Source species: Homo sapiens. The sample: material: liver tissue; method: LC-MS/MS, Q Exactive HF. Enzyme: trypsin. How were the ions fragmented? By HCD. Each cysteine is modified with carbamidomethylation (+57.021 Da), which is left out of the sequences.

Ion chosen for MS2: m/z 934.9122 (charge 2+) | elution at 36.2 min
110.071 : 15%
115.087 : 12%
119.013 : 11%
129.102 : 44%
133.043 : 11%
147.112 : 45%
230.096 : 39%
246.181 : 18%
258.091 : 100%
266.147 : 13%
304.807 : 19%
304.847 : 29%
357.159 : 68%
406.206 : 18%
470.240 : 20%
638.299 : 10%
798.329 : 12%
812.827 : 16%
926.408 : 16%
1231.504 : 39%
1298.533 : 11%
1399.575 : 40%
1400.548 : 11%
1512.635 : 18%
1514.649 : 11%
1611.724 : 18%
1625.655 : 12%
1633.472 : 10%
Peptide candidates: {"PCVLTNCRDDMTCVK": 0.99}
Modifications: only the fixed ones
Explained intensity: 75%
Bond coverage: 8 of 14
Organism: Homo sapiens
Measured neutral mass: 1867.810 Da
Order not shown by the fragments: P1-C2, N6-D10, M11-T12
Fragment ions:
* 258.091 = b2
* 357.159 = b3
* 147.112 = y1
* 129.102 = y1-H2O
* 1399.575 = y11
* 230.096 = a2
* 1231.504 = b10
* 470.240 = b4
* 406.206 = y3
* 1512.635 = y12
* 1611.724 = y13
* 246.181 = y2
* 926.408 = precursor-NH3 2+
* 133.043 = Imm-C(cam)
* 1298.533 = y10
* 638.299 = y5